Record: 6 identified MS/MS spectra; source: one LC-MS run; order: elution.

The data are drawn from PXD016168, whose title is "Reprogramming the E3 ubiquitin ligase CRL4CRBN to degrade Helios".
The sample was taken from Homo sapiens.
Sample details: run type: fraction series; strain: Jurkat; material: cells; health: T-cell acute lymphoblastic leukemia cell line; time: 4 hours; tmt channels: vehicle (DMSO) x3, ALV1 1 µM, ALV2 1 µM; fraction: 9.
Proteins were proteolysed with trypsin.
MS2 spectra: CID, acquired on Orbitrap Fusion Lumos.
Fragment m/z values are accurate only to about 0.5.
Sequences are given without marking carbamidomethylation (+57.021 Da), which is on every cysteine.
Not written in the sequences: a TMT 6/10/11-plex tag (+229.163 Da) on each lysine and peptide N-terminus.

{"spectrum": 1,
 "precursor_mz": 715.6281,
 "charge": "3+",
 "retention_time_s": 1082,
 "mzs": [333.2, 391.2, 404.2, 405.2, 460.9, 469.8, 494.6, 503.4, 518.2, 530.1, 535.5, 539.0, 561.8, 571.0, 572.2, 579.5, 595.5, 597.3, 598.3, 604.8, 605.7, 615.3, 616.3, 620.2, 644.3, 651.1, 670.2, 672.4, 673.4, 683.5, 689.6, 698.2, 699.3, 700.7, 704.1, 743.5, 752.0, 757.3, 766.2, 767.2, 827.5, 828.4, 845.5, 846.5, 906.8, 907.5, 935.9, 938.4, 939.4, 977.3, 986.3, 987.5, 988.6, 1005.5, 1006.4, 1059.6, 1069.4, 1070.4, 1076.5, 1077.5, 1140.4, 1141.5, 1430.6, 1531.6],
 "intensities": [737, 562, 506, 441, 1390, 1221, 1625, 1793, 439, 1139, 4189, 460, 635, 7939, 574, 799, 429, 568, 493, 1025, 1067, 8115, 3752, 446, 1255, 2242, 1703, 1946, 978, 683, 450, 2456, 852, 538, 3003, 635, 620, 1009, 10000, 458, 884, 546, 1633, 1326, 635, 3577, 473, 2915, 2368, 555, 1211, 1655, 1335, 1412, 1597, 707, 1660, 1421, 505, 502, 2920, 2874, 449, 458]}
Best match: DCCGSEMACETPNAGTR
Probability correct: 99%
Elemental formula: C78[13C]4H134N25[15N]O33S4
Protein: DDB1- and CUL4-associated factor 5 (DCAF5, Q96JK2)
Residues: 882-898
Precursor neutral mass: 2143.862 Da
Residues the ladder does not order: D1-E6, E10-T11
Ion assignments: 333.2 (y3), 404.2 (y4), 469.8 (b6²⁺), 503.4 (y9²⁺), 518.2 (y5), 535.5 (b7²⁺), 539.0 (y10²⁺), 561.8 (b8-H2O²⁺), 571.0 (b8²⁺), 597.3 (y6-H2O), 615.3 (y6), 616.3 (y6 isotope), 651.1 (b9²⁺), 757.3 (b11-H2O²⁺ or b11-NH3²⁺), 766.2 (b11²⁺), 827.5 (y8-H2O), 828.4 (y8-H2O isotope), 845.5 (y8), 906.8 (b14²⁺), 935.9 (b15²⁺), 938.4 (b6), 986.3 (b16²⁺), 987.5 (y9-H2O), 1005.5 (y9), 1069.4 (b7), 1070.4 (b7 isotope), 1076.5 (y10), 1140.4 (b8)

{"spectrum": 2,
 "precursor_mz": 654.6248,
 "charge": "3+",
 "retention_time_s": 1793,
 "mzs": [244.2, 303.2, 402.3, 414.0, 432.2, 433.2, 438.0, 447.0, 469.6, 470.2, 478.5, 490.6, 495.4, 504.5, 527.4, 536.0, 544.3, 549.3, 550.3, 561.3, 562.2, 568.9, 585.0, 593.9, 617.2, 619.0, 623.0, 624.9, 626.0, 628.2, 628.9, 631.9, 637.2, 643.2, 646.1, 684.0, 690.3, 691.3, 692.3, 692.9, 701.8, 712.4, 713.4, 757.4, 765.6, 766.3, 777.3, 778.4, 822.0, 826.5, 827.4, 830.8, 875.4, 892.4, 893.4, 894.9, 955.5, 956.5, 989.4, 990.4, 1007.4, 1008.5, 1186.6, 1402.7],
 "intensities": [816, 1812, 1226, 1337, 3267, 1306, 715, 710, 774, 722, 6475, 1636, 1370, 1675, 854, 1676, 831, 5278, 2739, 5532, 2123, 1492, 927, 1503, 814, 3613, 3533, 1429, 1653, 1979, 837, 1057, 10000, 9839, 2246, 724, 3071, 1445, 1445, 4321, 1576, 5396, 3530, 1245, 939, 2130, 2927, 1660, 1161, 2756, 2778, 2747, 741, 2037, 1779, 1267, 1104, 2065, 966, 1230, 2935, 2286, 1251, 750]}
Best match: TAFYNEDDSEEEQR
Probability correct: 99%
Elemental formula: C79[13C]4H121N20[15N]O34
Protein: PH-interacting protein (PHIP, Q8WWQ0)
Residues: 1775-1788
Precursor neutral mass: 1960.853 Da
Residues the ladder does not order: T1-A2, Q13-R14
Ion assignments: 303.2 (y2), 402.3 (b2), 432.2 (y3), 433.2 (y3 isotope), 447.0 (y7²⁺), 495.4 (y8-H2O²⁺), 504.5 (y8²⁺), 536.0 (b7²⁺), 544.3 (y4-NH3), 549.3 (b3), 561.3 (y4), 562.2 (y4 isotope), 568.9 (y9²⁺), 626.0 (y10²⁺), 637.2 (b9²⁺), 690.3 (y5), 691.3 (y5 isotope), 692.3 (b10-H2O²⁺), 712.4 (b4), 777.3 (y6), 778.4 (y6 isotope), 826.5 (b5), 830.8 (b12²⁺), 875.4 (y7-NH3), 892.4 (y7), 955.5 (b6), 989.4 (y8-H2O), 990.4 (y8-NH3), 1007.4 (y8), 1008.5 (y8 isotope)

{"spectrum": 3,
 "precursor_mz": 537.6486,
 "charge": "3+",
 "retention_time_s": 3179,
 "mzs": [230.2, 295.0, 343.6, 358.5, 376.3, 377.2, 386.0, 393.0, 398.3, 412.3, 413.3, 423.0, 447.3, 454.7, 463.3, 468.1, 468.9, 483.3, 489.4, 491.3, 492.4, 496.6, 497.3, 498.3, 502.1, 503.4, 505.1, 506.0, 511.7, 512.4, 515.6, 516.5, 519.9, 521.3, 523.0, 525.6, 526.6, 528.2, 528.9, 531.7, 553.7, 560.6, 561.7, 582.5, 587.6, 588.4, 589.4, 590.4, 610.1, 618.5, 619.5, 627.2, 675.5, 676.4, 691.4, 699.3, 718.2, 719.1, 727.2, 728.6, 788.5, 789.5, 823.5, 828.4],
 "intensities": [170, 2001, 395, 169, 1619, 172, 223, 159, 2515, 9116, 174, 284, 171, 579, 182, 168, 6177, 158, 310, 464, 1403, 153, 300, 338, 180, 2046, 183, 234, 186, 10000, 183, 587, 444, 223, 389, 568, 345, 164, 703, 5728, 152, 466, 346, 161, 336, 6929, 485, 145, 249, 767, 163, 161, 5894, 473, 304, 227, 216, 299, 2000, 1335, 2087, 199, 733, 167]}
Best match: YVPPHLSPDK
Probability correct: 99%
Elemental formula: C70[13C]8H121N15[15N]2O19
Protein: Poly(ADP-ribose) glycohydrolase (PARG, Q86W56)
Residues: 442-451
Precursor neutral mass: 1609.924 Da
Residues the ladder does not order: Y1-V2, P3-H5
Ion assignments: 295.0 (y3²⁺), 376.3 (y1), 377.2 (y1 isotope), 412.3 (b5²⁺), 468.9 (b6²⁺), 491.3 (y2), 492.4 (b2), 503.4 (b7-H2O²⁺ or y7-NH3²⁺), 531.7 (precursor-H2O³⁺), 588.4 (y3), 618.5 (b9²⁺), 675.5 (y4), 676.4 (y4 isotope), 788.5 (y5), 789.5 (y5 isotope), 823.5 (b5)

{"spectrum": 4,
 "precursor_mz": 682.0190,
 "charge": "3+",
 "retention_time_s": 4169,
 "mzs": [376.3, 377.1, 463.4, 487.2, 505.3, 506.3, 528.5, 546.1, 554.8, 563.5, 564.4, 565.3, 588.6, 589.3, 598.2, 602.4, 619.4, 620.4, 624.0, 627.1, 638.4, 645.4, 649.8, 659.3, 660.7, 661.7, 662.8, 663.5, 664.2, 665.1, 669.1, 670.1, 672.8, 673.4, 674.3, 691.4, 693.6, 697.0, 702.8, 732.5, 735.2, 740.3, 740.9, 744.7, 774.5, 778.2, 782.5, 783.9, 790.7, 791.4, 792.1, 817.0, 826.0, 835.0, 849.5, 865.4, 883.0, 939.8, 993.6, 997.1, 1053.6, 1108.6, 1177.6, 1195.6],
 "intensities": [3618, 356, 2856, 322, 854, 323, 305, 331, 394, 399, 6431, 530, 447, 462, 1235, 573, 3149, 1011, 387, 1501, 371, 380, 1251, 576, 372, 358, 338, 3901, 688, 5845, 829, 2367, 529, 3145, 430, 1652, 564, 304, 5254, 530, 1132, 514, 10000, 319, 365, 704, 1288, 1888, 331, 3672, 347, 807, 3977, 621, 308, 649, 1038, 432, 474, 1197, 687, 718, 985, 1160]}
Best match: QETNYQDSWVTSK
Probability correct: 99%
Elemental formula: C84[13C]8H140N20[15N]2O30
Protein: Microtubule-actin cross-linking factor 1, isoforms 1/2/3/4/5 (MACF1, Q9UPN3)
Residues: 3147-3159
Precursor neutral mass: 2043.035 Da
Residues the ladder does not order: Q1-E2, T3-Y5
Ion assignments: 376.3 (y1), 463.4 (y2), 487.2 (b2), 554.8 (b7²⁺), 564.4 (y3), 565.3 (y3 isotope), 598.2 (b8²⁺), 663.5 (y4), 691.4 (b9²⁺), 740.9 (b10²⁺), 782.5 (b11-H2O²⁺), 791.4 (b11²⁺), 826.0 (b12-H2O²⁺), 849.5 (y5), 865.4 (b5), 993.6 (b6), 1108.6 (b7), 1177.6 (b8-H2O), 1195.6 (b8)

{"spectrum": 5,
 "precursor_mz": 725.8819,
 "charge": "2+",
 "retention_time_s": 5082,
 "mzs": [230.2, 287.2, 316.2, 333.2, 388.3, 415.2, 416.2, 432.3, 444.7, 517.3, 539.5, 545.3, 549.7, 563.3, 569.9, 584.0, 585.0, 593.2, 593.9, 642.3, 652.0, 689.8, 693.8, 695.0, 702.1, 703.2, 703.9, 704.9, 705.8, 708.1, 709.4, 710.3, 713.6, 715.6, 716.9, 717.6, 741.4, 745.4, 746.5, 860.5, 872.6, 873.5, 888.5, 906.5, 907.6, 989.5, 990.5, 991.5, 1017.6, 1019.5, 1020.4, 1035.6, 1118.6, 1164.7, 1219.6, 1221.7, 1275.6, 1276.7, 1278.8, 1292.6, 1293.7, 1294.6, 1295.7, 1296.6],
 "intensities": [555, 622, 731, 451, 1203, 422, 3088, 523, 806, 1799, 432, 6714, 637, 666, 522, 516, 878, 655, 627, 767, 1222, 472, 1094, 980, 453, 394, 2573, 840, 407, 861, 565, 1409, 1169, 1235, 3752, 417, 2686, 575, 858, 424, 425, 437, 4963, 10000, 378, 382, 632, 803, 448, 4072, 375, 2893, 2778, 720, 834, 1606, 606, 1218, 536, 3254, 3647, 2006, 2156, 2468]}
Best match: GEEPVFMVTGR
Probability correct: 99%
Elemental formula: C61[13C]4H104N15[15N]O19S
Protein: RNA-binding protein MEX3A (MEX3A, A1L020)
Residues: 172-182
Precursor neutral mass: 1449.749 Da
Residues the ladder does not order: none
Ion assignments: 287.2 (b1), 316.2 (y3-NH3), 333.2 (y3), 388.3 (a2), 415.2 (y4-NH3), 416.2 (b2), 432.3 (y4), 444.7 (y8-H2O²⁺), 517.3 (a3), 545.3 (b3), 563.3 (y5), 642.3 (b4), 710.3 (y6), 716.9 (precursor-H2O²⁺), 741.4 (b5), 860.5 (a6), 888.5 (b6), 906.5 (y8), 907.6 (y8 isotope), 991.5 (a7), 1017.6 (y9-H2O), 1019.5 (b7), 1020.4 (b7 isotope), 1035.6 (y9), 1118.6 (b8), 1164.7 (y10), 1219.6 (b9), 1276.7 (b10)

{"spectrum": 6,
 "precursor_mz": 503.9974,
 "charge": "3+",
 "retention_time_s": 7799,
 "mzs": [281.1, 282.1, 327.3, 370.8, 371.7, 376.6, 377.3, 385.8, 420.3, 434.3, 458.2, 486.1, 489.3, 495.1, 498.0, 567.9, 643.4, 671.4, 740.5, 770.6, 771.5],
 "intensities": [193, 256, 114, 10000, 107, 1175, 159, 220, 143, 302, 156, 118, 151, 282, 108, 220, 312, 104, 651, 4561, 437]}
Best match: VQLTVPPGIK
Probability correct: 99%
Elemental formula: C65[13C]8H126N14[15N]2O17
Protein: Transport and Golgi organization protein 1 homolog (MIA3, Q5JRA6)
Residues: 364-373
Precursor neutral mass: 1508.970 Da
Residues the ladder does not order: V1-T4, P7-I9
Ion assignments: 370.8 (y5²⁺), 376.6 (b5-H2O²⁺), 385.8 (b5²⁺), 434.3 (b6²⁺), 567.9 (b9²⁺), 643.4 (y4), 671.4 (b4), 740.5 (y5), 770.6 (b5), 771.5 (b5 isotope)